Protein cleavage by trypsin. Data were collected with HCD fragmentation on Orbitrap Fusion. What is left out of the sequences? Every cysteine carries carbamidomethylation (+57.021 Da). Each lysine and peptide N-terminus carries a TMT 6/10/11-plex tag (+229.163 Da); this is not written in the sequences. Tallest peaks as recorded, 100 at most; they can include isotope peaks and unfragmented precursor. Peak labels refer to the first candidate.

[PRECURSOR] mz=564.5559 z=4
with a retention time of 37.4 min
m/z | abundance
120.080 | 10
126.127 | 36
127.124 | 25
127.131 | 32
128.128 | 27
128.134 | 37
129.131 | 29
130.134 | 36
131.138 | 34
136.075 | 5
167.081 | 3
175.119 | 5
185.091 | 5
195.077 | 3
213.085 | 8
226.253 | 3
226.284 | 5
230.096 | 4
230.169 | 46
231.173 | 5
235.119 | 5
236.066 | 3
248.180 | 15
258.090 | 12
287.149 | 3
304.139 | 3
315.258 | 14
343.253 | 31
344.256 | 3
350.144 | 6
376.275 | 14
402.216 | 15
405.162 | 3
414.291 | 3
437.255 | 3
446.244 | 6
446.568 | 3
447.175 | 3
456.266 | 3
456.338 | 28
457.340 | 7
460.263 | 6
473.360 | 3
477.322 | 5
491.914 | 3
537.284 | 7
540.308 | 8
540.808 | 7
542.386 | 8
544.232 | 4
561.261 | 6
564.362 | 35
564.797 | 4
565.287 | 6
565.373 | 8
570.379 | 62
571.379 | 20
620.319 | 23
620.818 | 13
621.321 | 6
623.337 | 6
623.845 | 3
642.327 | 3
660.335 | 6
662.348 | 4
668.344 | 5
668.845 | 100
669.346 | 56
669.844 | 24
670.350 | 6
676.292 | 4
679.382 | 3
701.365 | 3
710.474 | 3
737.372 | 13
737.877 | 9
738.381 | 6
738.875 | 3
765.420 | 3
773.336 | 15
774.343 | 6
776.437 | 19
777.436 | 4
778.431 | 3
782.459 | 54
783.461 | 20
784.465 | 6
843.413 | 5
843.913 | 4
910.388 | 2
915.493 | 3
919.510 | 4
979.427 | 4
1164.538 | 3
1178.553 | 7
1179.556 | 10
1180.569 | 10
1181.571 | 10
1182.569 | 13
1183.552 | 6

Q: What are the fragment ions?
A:
120.080 immonium F
126.127 tag reporter
127.124 tag reporter
127.131 tag reporter
128.128 tag reporter
128.134 tag reporter
129.131 tag reporter
130.134 tag reporter
131.138 tag reporter
185.091 internal PD-CO
213.085 internal PD
230.096 internal PC-CO
230.169 cleaved tag
231.173 cleaved tag M+1
235.119 internal HP
258.090 internal PC
315.258 a1
343.253 b1
344.256 b1 M+1
350.144 internal PDH
376.275 y1
456.338 b2
457.340 b2 M+1
460.263 b6²⁺
477.322 y2
491.914 y10³⁺
540.308 y7²⁺
540.808 y7²⁺ M+1
542.386 a3
561.261 internal PCFR
570.379 b3
571.379 b3 M+1
620.319 y8²⁺
620.818 y8²⁺ M+1
621.321 y8²⁺ M+2
660.335 y9-NH3²⁺
668.845 y9²⁺
669.346 y9²⁺ M+1
669.844 y9²⁺ M+2
670.350 y9²⁺ M+3
679.382 y4
737.372 y10²⁺
737.877 y10²⁺ M+1
738.381 y10²⁺ M+2
773.336 internal PCFRPD
774.343 internal PCFRPD M+1
776.437 y5
777.436 y5 M+1
782.459 b5
783.461 b5 M+1
784.465 b5 M+2
843.413 y12²⁺
843.913 y12²⁺ M+1
919.510 b6

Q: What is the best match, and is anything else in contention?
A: {"ILNPDHPCFRPDSTK": 0.99}

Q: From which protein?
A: Mediator of RNA polymerase II transcription subunit 24 (MED24, O75448), residues 539 to 553.

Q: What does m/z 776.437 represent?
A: For m/z 776.437, the assignment is y5: the last 5 residues (PDSTK), charge 1+.